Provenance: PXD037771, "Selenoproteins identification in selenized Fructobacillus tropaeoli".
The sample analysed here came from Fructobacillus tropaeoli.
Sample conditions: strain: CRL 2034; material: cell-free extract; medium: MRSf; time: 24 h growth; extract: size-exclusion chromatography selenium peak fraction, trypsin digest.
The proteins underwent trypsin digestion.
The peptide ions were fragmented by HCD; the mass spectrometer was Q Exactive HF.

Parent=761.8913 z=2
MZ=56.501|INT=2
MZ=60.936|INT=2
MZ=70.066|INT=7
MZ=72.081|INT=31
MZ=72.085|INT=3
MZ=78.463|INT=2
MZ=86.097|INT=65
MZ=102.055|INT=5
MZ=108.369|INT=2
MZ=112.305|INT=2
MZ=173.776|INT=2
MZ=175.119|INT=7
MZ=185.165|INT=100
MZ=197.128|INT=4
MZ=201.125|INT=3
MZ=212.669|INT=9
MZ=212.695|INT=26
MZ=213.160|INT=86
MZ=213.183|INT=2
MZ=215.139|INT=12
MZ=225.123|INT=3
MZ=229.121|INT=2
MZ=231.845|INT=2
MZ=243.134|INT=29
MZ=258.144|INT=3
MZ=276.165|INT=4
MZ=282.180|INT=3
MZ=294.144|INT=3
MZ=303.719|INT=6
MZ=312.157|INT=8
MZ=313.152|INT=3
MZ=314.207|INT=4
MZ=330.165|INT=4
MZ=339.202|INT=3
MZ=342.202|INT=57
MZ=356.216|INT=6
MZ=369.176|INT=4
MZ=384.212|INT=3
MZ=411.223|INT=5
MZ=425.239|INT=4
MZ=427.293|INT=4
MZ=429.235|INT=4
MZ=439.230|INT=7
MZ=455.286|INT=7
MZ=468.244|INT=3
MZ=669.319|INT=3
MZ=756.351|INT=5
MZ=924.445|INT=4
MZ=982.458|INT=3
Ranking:
  VIELSGPASTEYTR: near certain, 99%
Monoisotopic mass: 1521.7675 Da
Error: +0.4 ppm
Bonds covered: 9 of 13
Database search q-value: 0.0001
Measured neutral mass: 1521.768 Da
Marked peaks: 70.066 immonium P | 72.081 immonium V | 86.097 immonium L/I | 102.055 immonium E | 175.119 y1 | 185.165 a2 | 201.125 internal LS | 213.160 b2 | 215.139 internal IE-CO | 225.123 internal IE-H2O | 243.134 internal IE | 258.144 internal LSG | 276.165 y2 | 312.157 internal ELS-H2O | 313.152 internal SGPA | 314.207 a3 | 330.165 internal ELS | 342.202 b3 | 356.216 internal IEL | 427.293 a4 | 439.230 y3 | 455.286 b4 | 669.319 y5 | 756.351 y6 | 924.445 y8